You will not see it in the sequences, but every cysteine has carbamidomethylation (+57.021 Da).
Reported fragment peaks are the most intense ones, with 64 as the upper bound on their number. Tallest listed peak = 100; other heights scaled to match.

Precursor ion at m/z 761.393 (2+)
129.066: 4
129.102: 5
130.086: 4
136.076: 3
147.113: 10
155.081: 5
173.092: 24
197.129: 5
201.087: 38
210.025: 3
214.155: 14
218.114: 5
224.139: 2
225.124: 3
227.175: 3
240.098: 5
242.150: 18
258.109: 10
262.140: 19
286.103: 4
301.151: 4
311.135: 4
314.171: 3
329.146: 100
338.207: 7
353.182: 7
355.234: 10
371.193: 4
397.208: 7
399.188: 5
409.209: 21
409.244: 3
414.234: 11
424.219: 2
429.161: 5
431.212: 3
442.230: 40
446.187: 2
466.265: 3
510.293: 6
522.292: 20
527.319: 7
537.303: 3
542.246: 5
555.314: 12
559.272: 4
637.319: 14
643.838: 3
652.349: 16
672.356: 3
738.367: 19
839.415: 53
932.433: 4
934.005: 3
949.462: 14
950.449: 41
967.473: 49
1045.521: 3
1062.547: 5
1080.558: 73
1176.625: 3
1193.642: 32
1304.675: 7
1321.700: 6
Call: AEQLLQTTDLFDK (almost certain)
Mods: none; Explained intensity: 88%; Cleavages seen: 11 of 12; Protein match: Protein translocase subunit SecA (secA, Q55709); Taxon: Synechocystis sp.; Measured neutral mass: 1520.771 Da
Annotation: y1 (147.113), y2 (262.140), y3 (409.209), y4 (522.292), y5 (637.319), y6 (738.367), y7 (839.415), y8 (967.473), y9 (1080.558), y10 (1193.642), y11 (1321.700), b2 (201.087), b3 (329.146), b4 (442.230), b5 (555.314), y1-H2O (129.102), y1-NH3 (130.086), y8-H2O (949.462), y8-NH3 (950.449), y9-H2O (1062.547), y10-NH3 (1176.625), y11-NH3 (1304.675), y11-H2O++ (652.349), b3-H2O (311.135), b4-H2O (424.219), b5-H2O (537.303), a2 (173.092), a3 (301.151), a4 (414.234), a5 (527.319), QL-CO internal (214.155), LL internal (227.175), EQ-H2O internal (240.098), QL internal (242.150), EQ internal (258.109), EQL-H2O internal (353.182), QLL internal (355.234), EQL internal (371.193), TTDL internal (431.212), QTTD internal (446.187)

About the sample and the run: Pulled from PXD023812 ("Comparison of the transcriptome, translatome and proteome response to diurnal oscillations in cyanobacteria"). Sample from Synechocystis sp. PCC 6803 substr. GT-I. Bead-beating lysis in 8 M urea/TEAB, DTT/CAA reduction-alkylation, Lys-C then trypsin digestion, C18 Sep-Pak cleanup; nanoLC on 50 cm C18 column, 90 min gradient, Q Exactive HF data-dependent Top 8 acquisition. The sample: strain: PCC 6803 substrain GT-I; material: cells; medium: BG-11; setting: turbidostat photobioreactor, artificial day-night light regime, 7% CO2. Digestion protease: trypsin. Instrument: Q Exactive HF, HCD.